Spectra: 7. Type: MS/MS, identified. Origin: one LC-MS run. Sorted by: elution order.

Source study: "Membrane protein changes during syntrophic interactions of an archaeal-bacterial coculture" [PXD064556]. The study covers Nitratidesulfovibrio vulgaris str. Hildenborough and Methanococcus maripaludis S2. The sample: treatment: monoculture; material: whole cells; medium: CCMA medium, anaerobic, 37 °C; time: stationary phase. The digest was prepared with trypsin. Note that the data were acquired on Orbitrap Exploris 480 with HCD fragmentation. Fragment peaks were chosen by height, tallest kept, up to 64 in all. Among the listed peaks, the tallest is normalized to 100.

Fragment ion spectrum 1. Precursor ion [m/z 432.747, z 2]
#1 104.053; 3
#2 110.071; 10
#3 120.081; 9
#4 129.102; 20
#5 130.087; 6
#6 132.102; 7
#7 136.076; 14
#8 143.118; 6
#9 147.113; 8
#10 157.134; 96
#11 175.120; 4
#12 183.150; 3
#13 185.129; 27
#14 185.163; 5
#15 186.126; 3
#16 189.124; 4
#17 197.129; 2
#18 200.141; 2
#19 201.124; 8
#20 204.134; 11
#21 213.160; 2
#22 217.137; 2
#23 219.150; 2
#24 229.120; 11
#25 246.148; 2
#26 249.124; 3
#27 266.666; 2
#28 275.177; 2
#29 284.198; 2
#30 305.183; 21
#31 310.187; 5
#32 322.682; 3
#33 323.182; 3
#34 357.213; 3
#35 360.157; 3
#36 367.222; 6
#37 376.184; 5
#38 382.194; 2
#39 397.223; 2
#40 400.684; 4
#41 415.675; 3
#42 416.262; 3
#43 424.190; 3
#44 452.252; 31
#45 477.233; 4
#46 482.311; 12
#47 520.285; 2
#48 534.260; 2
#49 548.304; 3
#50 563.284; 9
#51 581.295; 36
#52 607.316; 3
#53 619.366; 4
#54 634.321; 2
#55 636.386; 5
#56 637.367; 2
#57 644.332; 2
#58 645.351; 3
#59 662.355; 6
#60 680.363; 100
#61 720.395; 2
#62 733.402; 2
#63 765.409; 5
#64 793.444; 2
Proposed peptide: AIVEFTGK
Probability correct: 99%
Theoretical neutral mass: 863.4753 Da | Bonds covered: 7 of 7 | Stretches of unproven order: none
Explained peaks:
F immonium	120.081
y1-H2O	129.102
y1-NH3	130.087
y1	147.113
a2	157.134
b2	185.129
internal VE-CO	201.124
y2	204.134
internal IV	213.160
internal VE	229.120
internal FT	249.124
b3	284.198
y3	305.183
internal VEF	376.184
y7++	397.223
y4	452.252
internal VEFT	477.233
y5-H2O	563.284
y5	581.295
y6-H2O	662.355
y6	680.363
y7	793.444

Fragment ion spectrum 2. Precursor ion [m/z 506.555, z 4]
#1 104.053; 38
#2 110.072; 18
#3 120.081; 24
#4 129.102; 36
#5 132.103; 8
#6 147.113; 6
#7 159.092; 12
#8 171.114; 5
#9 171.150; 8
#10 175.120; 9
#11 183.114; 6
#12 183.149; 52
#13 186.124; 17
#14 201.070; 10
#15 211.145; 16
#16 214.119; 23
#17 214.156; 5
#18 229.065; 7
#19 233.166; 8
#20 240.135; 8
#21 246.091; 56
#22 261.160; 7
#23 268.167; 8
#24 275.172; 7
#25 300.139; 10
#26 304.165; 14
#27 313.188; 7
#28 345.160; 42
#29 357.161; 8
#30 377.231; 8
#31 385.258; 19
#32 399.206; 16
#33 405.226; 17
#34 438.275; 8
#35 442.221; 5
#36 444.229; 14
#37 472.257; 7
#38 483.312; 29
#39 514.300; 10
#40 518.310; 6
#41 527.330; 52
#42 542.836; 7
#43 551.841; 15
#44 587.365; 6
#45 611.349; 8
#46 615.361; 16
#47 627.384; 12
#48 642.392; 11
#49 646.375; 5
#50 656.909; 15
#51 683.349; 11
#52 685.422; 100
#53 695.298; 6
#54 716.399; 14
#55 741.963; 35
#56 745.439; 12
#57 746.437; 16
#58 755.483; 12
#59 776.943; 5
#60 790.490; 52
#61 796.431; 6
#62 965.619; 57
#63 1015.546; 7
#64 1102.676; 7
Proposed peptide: MNVVPIGPIHPILKEPLR
Probability correct: 99%
Theoretical neutral mass: 2022.1812 Da | Bonds covered: 13 of 17 | Stretches of unproven order: M1-N2, P8-I9, P11-I12, P16-L17
Explained peaks:
M immonium	104.053
H immonium	110.072
internal IG	171.114
y1	175.120
internal PI-CO	183.149
internal NV-CO	186.124
internal PI	211.145
internal NV	214.119
b2-NH3	229.065
b2	246.091
internal PIG	268.167
y5-NH3++	313.188
b3	345.160
y3	385.258
internal GPIH	405.226
y11+++	438.275
b4	444.229
y8++	483.312
y4	514.300
y14+++	527.330
y9-H2O++	542.836
y9++	551.841
internal PIGPIH	615.361
y5	642.392
y11++	656.909
y12++	685.422
y13++	741.963
y6	755.483
y14++	790.490
y8	965.619
y9	1102.676

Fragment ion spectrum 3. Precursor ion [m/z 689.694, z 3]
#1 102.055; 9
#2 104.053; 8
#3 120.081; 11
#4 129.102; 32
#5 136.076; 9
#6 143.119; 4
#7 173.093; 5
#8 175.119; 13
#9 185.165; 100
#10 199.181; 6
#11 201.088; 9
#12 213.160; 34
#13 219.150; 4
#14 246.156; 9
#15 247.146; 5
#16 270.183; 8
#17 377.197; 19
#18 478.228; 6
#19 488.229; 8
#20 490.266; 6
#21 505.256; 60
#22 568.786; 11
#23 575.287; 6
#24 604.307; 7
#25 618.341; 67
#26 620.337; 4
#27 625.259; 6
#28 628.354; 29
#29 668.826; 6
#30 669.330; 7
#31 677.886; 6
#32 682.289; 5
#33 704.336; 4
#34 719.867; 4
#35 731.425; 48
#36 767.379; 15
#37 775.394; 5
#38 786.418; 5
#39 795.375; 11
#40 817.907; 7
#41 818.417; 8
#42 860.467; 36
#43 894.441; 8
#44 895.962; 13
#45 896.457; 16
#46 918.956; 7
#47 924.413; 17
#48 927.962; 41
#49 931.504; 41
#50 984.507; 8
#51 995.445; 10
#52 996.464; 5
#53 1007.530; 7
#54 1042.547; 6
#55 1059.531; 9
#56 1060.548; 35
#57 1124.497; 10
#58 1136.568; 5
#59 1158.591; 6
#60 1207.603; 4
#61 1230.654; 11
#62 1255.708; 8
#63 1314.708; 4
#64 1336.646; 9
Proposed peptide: VIGYKEM(ox)GLEAELIQMAR
Probability correct: 99%
Theoretical neutral mass: 2066.0540 Da | Bonds covered: 14 of 17 | Stretches of unproven order: Y4-M7
Explained peaks:
E immonium	102.055
M immonium	104.053
Y immonium	136.076
internal EA-CO	173.093
y1	175.119
a2	185.165
internal EA	201.088
b2	213.160
y2	246.156
b3	270.183
y3	377.197
internal GYKE	478.228
y4-NH3	488.229
y4	505.256
b10++	568.786
b11++	604.307
y5	618.341
b12++	668.826
b12++ isotope	669.330
y6	731.425
y7	860.467
b8	894.441
y16-CH4SO++	895.962
y16-CH4SO++ isotope	896.457
y16-H2O++	918.956
y16++	927.962
y8	931.504
y17++	984.507
b9	1007.530
y9-H2O	1042.547
y9	1060.548
b10	1136.568
b11	1207.603
y11	1230.654
b12	1336.646

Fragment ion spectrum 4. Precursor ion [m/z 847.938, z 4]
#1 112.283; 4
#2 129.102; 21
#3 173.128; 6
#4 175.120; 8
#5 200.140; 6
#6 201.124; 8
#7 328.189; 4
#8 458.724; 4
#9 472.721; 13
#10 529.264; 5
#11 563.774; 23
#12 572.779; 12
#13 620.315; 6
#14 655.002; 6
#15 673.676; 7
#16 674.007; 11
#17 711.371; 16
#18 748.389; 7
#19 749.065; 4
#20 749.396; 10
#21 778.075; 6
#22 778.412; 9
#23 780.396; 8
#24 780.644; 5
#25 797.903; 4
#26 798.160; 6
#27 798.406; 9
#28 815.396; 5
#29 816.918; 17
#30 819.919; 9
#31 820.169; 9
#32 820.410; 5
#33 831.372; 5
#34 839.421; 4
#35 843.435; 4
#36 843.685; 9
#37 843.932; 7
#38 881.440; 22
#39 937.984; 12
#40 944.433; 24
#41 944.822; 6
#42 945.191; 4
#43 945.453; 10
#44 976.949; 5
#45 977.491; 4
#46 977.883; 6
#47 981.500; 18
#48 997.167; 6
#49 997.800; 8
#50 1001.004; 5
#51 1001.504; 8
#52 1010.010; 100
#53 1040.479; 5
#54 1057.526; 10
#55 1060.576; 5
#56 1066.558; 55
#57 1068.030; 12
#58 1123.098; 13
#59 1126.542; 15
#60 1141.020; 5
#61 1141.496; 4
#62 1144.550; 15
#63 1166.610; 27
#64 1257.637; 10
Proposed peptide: ISAKGENDEISIIGSIEHNEVVFREINGYR
Probability correct: 90%
Theoretical neutral mass: 3387.7059 Da | Bonds covered: 14 of 29 | Stretches of unproven order: I1-S2, A3-K4, G5-D8, N19-Y29
Explained peaks:
a2	173.128
y1	175.120
internal AK	200.140
b2	201.124
internal EVV	328.189
b9++	472.721
b10++	529.264
b11-H2O++	563.774
b11++	572.779
b12-H2O++	620.315
y17+++	673.676
y17+++ isotope	674.007
y18+++	711.371
y12++	748.389
y19+++	749.065
y19+++ isotope	749.396
y20+++	778.075
y20+++ isotope	778.412
y28++++	797.903
y28++++ isotope	798.160
y28++++ 2nd isotope	798.406
b8	815.396
y13++	816.918
parent-H2O++++	843.435
parent-NH3++++	843.685
parent-NH3++++ isotope	843.932
y14++	881.440
y15++	937.984
b9	944.433
y16++	981.500
y26+++	997.167
y17-H2O++	1001.004
y17-NH3++	1001.504
y17++	1010.010
b10	1057.526
y18++	1066.558
y19++	1123.098
b11-H2O	1126.542
b11	1144.550
y20++	1166.610
b12	1257.637

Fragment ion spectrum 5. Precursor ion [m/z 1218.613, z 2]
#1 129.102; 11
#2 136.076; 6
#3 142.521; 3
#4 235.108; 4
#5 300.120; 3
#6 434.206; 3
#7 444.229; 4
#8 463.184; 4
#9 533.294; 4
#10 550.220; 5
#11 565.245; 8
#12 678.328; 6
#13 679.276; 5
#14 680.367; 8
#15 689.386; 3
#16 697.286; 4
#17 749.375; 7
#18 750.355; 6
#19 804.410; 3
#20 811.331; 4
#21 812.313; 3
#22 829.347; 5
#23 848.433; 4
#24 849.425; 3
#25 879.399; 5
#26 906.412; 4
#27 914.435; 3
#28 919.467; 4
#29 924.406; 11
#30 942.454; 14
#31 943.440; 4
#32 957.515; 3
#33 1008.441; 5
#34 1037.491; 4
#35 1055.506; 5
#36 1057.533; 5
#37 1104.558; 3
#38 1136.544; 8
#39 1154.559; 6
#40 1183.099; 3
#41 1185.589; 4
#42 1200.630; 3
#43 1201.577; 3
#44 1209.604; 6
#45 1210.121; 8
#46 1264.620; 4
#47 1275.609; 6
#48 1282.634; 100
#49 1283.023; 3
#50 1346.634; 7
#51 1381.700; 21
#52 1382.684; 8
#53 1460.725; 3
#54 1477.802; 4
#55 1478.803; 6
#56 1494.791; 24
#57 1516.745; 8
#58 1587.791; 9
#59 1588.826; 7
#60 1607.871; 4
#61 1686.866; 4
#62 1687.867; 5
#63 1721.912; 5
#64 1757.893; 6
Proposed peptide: ESTYSFNILVPQDYVFEEKK
Probability correct: 90%
Theoretical neutral mass: 2435.1897 Da | Bonds covered: 9 of 19 | Stretches of unproven order: E1-F6, D13-V15, E17-K20
Explained peaks:
y1-H2O	129.102
Y immonium	136.076
internal SF	235.108
b3-H2O	300.120
b4-H2O	463.184
y4	533.294
b5-H2O	550.220
y5	680.367
b6-H2O	697.286
b7-H2O	811.331
b7-NH3	812.313
b7	829.347
b8-H2O	924.406
b9-H2O	1037.491
b9	1055.506
y8	1057.533
b10	1154.559
y9	1185.589
parent-H2O++	1209.604
y10-H2O	1264.620
y10	1282.634
y11	1381.700
y12	1494.791
y13	1607.871
y14	1721.912

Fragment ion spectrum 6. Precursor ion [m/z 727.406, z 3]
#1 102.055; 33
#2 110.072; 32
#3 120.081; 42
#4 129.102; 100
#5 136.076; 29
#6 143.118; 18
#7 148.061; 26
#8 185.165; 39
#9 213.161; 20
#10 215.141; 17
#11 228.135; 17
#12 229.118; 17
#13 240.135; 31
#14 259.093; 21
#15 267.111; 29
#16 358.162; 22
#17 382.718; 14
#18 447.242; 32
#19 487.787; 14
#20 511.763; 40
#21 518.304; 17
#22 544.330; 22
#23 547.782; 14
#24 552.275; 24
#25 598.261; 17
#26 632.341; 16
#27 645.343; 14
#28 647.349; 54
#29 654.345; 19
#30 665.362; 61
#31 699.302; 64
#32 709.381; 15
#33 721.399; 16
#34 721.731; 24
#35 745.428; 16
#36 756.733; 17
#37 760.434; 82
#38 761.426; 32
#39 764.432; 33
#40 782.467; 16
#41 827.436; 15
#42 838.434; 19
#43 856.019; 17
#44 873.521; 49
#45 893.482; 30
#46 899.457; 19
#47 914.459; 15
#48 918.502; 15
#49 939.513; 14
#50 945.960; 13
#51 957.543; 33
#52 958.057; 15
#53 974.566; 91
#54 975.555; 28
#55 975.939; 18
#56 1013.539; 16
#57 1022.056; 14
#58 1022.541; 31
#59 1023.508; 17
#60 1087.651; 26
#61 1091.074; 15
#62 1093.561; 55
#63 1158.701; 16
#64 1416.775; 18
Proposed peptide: HETLAIVEEALTIIENRTK
Probability correct: 99%
Theoretical neutral mass: 2179.1848 Da | Bonds covered: 13 of 18 | Stretches of unproven order: T3-A5, N16-K19
Explained peaks:
E immonium	102.055
H immonium	110.072
y1-H2O	129.102
internal IV-CO	185.165
internal IV	213.161
internal TL	215.141
internal VE	229.118
internal EE	259.093
b2	267.111
internal VEE	358.162
b7++	382.718
b8++	447.242
y8++	487.787
b9++	511.763
y4	518.304
y9++	544.330
b5	552.275
b12-H2O++	645.343
y5	647.349
b12++	654.345
b6	665.362
parent-H2O+++	721.399
parent-NH3+++	721.731
y6	760.434
b7	764.432
y7	873.521
b8	893.482
y17++	957.543
y8	974.566
y18++	1022.056
y9	1087.651
b10	1093.561
y10	1158.701
y12	1416.775

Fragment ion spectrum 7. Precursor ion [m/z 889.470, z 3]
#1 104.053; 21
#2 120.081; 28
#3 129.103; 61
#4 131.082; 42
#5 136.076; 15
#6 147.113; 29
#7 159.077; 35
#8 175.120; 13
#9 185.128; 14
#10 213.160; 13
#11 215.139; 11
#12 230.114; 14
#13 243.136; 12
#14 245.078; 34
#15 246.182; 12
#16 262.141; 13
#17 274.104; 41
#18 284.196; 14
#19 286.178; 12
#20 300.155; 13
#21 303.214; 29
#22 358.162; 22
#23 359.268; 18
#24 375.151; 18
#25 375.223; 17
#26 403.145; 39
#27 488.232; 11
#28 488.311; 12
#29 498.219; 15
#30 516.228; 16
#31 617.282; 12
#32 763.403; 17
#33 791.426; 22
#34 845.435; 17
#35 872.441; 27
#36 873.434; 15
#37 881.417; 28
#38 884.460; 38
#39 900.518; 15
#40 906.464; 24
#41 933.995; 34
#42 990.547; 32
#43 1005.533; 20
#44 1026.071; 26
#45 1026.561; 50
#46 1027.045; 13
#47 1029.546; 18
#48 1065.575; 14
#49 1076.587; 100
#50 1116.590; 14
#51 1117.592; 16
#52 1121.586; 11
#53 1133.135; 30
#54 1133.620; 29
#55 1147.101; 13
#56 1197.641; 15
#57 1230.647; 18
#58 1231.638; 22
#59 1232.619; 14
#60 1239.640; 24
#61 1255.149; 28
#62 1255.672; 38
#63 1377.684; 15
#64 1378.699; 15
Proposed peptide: GVMNYVLAVITQFNSENAQEVIVK
Probability correct: 90%
Theoretical neutral mass: 2665.3785 Da | Bonds covered: 9 of 23 | Stretches of unproven order: G1-V2, M3-Q12, N17-V21
Explained peaks:
M immonium	104.053
F immonium	120.081
a2	129.103
Y immonium	136.076
y1	147.113
y2	246.182
internal VLA	284.196
y3	359.268
y8	900.518
y9	1029.546
y10	1116.590
y10 isotope	1117.592
y11	1230.647
y22++	1255.672
y12	1377.684
y12 isotope	1378.699